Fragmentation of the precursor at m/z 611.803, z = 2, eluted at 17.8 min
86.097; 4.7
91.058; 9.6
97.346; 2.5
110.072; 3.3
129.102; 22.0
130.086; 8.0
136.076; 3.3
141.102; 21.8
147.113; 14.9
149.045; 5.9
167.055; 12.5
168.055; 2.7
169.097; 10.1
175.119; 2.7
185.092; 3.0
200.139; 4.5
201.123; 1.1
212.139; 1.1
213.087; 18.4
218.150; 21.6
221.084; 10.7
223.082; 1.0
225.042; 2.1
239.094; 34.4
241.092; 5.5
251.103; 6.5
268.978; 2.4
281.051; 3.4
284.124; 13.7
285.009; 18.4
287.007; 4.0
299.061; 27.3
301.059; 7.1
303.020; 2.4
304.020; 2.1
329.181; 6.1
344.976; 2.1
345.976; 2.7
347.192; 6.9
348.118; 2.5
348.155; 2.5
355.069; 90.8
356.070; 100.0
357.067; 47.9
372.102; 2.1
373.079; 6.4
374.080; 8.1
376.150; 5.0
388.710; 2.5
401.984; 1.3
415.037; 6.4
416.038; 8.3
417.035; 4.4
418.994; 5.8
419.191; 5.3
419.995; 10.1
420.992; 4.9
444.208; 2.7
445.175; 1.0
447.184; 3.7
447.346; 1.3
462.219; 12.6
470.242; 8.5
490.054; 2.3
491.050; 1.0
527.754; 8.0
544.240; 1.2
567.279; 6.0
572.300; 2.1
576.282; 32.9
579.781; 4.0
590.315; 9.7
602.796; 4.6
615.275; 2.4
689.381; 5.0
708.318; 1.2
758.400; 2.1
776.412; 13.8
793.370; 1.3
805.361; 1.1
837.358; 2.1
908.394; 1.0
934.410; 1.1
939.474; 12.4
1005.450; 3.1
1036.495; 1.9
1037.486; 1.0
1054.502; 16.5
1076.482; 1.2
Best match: APDYSVKDEAK - 0.99
Mods: none
Molecular formula: C53H83N13O20
Intensity explained: 36%
Bonds covered: 10 of 10
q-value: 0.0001
Observed mass: 1221.591 Da
Order not shown by the fragments: none
Matched peaks: y(1) +K 147.113, y(2) +A 218.150, y(3) +E 347.192, y(4) +D 462.219, y(5) +K 590.315, y(6) +V 689.381, y(7) +S 776.412, y(7)²⁺ 388.710, y(8) +Y 939.474, y(8)²⁺ 470.242, y(9) +D 1054.502, y(9)²⁺ 527.754, y(10)²⁺ +P 576.282, b(2) +AP 169.097, b(3) +D 284.124, b(4) +Y 447.184, b(9) 1005.450, b(10) +A 1076.482, y(1)-H2O 129.102, y(1)-NH3 130.086, y(2)-H2O 200.139, y(2)-NH3 201.123, y(3)-H2O 329.181, y(4)-H2O 444.208, y(5)-H2O 572.300, y(7)-H2O 758.400, y(9)-H2O 1036.495, y(9)-NH3 1037.486, y(10)-H2O²⁺ 567.279, b(6)-H2O 615.275, a(2) 141.102, a(4) 419.191, prec-H2O²⁺ 602.796, int PDY 376.150, Y immonium 136.076

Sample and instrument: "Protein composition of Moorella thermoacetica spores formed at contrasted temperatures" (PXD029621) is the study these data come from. The sample material stems from Moorella thermoacetica ATCC 39073. Spores lysed by bead beating, proteins given a short SDS-PAGE migration and in-gel trypsin digestion; nanoLC C18 75-min gradient on a Q Exactive Plus, data-dependent HCD, label-free spectral counting. Sample details: strain: ATCC 39073; material: spores; treatment: sporulation at 55 °C; medium: meat liver agar; extract: total spore protein extract. Cleaved with trypsin. MS/MS on Exactive Plus, fragmentation by HCD.